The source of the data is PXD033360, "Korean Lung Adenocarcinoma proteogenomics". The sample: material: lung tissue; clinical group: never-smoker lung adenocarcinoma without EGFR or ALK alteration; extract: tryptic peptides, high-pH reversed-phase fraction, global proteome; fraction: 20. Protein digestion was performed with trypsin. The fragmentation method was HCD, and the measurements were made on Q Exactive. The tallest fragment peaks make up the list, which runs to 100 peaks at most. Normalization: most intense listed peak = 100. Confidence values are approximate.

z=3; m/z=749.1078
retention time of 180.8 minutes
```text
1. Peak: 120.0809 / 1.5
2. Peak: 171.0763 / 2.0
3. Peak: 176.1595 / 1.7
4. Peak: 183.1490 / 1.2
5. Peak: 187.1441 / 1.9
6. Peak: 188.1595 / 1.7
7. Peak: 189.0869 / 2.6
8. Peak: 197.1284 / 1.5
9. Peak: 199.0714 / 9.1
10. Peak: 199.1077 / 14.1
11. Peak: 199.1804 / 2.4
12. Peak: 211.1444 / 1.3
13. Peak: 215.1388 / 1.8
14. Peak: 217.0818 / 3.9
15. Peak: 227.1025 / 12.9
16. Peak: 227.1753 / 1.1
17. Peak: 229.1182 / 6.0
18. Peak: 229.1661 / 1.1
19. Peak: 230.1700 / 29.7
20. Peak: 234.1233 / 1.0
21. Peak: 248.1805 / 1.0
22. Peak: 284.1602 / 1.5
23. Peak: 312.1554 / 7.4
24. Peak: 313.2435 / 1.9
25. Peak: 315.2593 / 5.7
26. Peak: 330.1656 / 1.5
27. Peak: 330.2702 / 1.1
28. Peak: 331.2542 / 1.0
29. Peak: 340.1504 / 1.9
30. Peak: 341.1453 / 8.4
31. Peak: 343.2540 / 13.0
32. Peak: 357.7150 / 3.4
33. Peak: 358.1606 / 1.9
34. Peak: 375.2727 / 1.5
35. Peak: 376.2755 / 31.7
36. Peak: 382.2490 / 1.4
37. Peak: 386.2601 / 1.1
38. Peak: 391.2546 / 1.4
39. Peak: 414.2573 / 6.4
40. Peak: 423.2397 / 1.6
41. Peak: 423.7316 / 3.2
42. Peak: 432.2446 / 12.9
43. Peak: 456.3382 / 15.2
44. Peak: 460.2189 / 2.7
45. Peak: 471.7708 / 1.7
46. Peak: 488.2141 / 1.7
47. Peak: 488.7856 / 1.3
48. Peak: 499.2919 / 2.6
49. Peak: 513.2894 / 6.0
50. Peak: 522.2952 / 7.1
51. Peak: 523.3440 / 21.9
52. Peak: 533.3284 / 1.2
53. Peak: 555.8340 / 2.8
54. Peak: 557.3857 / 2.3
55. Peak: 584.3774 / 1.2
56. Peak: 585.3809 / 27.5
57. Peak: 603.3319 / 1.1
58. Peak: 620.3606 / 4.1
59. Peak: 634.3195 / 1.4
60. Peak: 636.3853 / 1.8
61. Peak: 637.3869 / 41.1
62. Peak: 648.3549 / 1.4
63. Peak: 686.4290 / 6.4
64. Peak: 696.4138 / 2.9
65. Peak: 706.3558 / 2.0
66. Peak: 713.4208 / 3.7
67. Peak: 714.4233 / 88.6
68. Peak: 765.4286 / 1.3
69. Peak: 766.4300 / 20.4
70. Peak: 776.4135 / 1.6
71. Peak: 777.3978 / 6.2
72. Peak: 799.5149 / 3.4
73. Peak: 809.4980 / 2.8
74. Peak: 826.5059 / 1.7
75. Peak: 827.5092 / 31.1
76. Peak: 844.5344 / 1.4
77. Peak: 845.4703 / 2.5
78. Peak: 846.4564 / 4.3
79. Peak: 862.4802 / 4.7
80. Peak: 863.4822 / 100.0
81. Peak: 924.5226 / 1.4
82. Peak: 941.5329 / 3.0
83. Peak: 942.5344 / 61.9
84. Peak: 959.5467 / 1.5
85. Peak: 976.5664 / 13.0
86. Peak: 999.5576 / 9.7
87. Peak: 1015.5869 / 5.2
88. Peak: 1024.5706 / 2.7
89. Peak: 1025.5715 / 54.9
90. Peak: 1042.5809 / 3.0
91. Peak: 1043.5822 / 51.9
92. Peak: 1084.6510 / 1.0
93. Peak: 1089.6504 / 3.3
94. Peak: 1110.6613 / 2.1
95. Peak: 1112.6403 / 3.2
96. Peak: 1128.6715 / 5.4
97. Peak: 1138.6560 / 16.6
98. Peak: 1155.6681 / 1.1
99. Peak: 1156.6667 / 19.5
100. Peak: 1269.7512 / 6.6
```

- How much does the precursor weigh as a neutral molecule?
  2244.302 Da, obtained as 3 × (m/z − 1.00728).

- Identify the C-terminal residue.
  That is lysine (K).

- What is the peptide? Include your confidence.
  [TMT6plex]-ILEEIDTLILPENFK[TMT6plex]
Est. probability: 99%

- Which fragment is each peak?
  376.28 y1 +K[TMT6plex] | 523.34 y2 +F | 637.39 y3 +N | 766.43 y4 +E | 863.48 y5 +P | 432.24 y5²⁺ | 976.57 y6 +L | 488.79 y6²⁺ | 1089.65 y7 +I | 343.25 b1 +[TMT6plex]-I | 456.34 b2 +L | 585.38 b3 +E | 714.42 b4 +E | 827.51 b5 +I | 942.53 b6 +D | 1043.58 b7 +T | 1156.67 b8 +L | 1269.75 b9 +I | 620.36 y3-NH3 | 845.47 y5-H2O | 846.46 y5-NH3 | 423.24 y5-H2O²⁺ | 423.73 y5-NH3²⁺ | 959.55 y6-NH3 | 696.41 b4-H2O | 809.50 b5-H2O | 924.52 b6-H2O | 1025.57 b7-H2O | 1138.66 b8-H2O | 315.26 a1 | 557.39 a3 | 686.43 a4 | 799.51 a5 | 1015.59 a7 | 1128.67 a8 | 183.15 internal LP-CO | 187.14 internal TL-CO | 189.09 internal DT-CO | 197.13 internal TL-H2O | 199.07 internal DT-H2O | 199.11 internal PE-CO | 199.18 internal LI-CO | 211.14 internal LP | 215.14 internal TL | 217.08 internal DT | 227.10 internal PE | 227.18 internal LI | 229.12 internal ID | 312.16 internal IDT-H2O | 330.17 internal IDT | 340.15 internal EID-H2O | 341.15 internal PEN | 358.16 internal EID | 488.21 internal PENF | 120.08 immonium F | 230.17 cleaved tag

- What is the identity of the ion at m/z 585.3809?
  The peak at m/z 585.3809 is the ion b3, which here means the first 3 residues (ILE), charge 1+.

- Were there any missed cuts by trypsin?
  There are none.

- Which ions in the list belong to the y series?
  y1, y2, y3, y4, y5, y6 and y7.

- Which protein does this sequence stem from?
  BAG family molecular chaperone regulator 1 (BAG1, Q99933), residues 288 to 302.